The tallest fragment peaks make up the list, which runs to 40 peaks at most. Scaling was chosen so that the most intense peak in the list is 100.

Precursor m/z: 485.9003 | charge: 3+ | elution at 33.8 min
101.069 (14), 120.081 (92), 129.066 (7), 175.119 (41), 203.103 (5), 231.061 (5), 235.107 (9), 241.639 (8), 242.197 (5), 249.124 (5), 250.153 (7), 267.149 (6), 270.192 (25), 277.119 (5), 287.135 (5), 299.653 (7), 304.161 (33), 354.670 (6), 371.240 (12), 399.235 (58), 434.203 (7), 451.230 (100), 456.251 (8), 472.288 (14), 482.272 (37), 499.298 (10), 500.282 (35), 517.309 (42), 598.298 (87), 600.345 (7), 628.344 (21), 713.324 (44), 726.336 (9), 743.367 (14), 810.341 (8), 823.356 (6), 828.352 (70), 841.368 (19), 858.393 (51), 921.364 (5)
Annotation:
mz,ion
451.230,y3
120.081,immonium F
598.298,y4
828.352,y6
399.235,b3
858.393,b7
713.324,y5
175.119,y1
482.272,b4-H2O
500.282,b4
304.161,y2
270.192,b2
628.344,b5
841.368,b7-NH3
743.367,b6
472.288,a4
371.240,a3
726.336,b6-NH3
810.341,y6-H2O
241.639,b4-H2O++
600.345,a5
434.203,y3-NH3
299.653,y4++
277.119,internal FE
242.197,a2
287.135,y2-NH3
249.124,internal FE-CO
231.061,internal DD
Proposed sequence: RLETQDDFFER (prob. 99%)
Mods: none; Elemental formula: C63H94N18O22; Theoretical neutral mass: 1454.6790 Da; Mass error: +0.0 ppm; Cleavages seen: 9 of 10; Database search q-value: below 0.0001; Measured neutral mass: 1454.679 Da; Order not shown by the fragments: R1-L2

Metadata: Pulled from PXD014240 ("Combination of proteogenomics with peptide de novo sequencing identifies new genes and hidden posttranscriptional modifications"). Biological source: Sordaria macrospora. Conditions of this sample: strain: R19027 (wild type); genotype: wild type; genome: PRJNA391581; material: mycelium; time: 7 days; medium: BMM liquid medium; method: trypsin digestion, pH 8. The proteins were cleaved with trypsin.